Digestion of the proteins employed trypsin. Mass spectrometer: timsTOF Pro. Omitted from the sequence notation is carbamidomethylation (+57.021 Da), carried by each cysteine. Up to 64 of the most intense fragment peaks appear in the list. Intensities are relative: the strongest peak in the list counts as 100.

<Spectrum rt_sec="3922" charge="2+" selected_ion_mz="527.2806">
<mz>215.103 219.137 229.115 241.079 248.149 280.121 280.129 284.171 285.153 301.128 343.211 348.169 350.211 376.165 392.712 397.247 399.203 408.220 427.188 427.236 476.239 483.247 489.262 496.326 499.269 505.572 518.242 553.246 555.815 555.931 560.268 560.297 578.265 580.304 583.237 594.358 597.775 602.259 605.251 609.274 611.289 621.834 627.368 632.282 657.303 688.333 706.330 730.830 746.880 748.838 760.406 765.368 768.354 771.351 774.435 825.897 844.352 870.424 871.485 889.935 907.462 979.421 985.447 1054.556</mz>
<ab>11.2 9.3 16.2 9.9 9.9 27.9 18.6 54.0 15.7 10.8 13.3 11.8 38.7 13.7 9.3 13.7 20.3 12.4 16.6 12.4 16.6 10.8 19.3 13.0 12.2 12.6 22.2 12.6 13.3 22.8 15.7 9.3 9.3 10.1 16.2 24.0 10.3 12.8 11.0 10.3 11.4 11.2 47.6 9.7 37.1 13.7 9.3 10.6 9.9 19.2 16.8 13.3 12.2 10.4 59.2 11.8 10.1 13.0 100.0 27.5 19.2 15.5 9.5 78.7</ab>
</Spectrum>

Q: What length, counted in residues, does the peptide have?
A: The peptide has 9 residues.

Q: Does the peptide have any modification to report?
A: Yes. On the peptide: cyclisation to pyroglutamate on the N-terminus.

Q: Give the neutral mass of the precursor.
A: Mass (neutral) 1052.547 Da, computed as (m/z − 1.00728) × 2.

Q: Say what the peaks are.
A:
- 280.129: b3
- 284.171: y2
- 496.326: y4
- 627.368: y5
- 657.303: b6
- 774.435: y6
- 871.485: y7
- 907.462: b8

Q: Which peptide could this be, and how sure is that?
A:
#1 [-17.0265]-QAPFMVLHK [0.99]

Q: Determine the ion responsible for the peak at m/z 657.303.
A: The identity of the m/z 657.303 peak is b6: the first 6 residues (QAPFMV), charge 1+.

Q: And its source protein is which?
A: N-acetylmuramoyl-L-alanine amidase (SAMN05444388_10255, A0A1M6XRN2), residues 201 to 209; the same sequence is also encoded elsewhere (other genes: 1).

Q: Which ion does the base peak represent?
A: That peak, m/z 871.485, is y7: the last 7 residues (PFMVLHK), charge 1+.